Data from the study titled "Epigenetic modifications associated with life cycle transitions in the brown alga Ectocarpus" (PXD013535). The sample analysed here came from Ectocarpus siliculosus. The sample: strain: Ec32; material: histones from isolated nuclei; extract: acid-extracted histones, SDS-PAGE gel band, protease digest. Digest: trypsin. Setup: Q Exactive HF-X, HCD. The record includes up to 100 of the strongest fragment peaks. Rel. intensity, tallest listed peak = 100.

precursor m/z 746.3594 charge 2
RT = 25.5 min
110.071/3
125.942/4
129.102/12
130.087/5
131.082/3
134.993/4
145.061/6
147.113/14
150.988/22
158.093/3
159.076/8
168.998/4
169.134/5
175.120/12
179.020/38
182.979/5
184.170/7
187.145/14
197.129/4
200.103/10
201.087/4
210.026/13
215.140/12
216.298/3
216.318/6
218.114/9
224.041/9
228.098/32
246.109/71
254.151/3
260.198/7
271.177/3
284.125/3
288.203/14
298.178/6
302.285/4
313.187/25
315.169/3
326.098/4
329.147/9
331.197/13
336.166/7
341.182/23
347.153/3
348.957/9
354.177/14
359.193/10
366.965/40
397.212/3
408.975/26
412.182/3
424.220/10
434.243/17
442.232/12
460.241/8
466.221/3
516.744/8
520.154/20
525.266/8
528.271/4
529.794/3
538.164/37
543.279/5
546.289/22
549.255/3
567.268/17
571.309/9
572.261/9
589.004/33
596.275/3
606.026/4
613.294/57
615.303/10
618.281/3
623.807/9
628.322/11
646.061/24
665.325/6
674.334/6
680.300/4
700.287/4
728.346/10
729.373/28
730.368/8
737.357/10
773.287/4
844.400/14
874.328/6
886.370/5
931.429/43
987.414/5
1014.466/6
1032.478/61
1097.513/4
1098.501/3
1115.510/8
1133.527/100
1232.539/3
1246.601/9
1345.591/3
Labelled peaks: 110.071 (imm(H)), 129.102 (y1-H2O), 130.087 (y1-NH3), 131.082 (int. GT-CO), 145.061 (b2), 147.113 (y1), 159.076 (int. GT), 187.145 (int. TI-CO), 197.129 (int. TI-H2O), 215.140 (int. TI), 218.114 (a3), 228.098 (b3-H2O), 246.109 (b3), 260.198 (y2), 331.197 (a4), 341.182 (b4-H2O), 359.193 (b4), 434.243 (y3), 442.232 (b5-H2O), 460.241 (b5), 466.221 (y8^2), 516.744 (y9^2), 543.279 (b6-H2O), 567.268 (y10^2), 571.309 (y4), 615.303 (y11-NH3^2), 623.807 (y11^2), 628.322 (y5), 665.325 (y12-H2O^2), 674.334 (y12^2), 729.373 (y6), 737.357 (p-H2O^2), 844.400 (y7), 931.429 (y8), 1014.466 (y9-H2O), 1032.478 (y9), 1115.510 (y10-H2O), 1133.527 (y10), 1232.539 (b12), 1246.601 (y11), 1345.591 (b13)
Leading candidate: SGTITTSDTGHC[+71.0371]IK (strong)
Modifications: propionamide on C12; Elemental formula: C60H102N18O24S; Calculated mass: 1490.7035 Da; Bond coverage: 12 of 13; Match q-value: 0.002; Organism: Ectocarpus siliculosus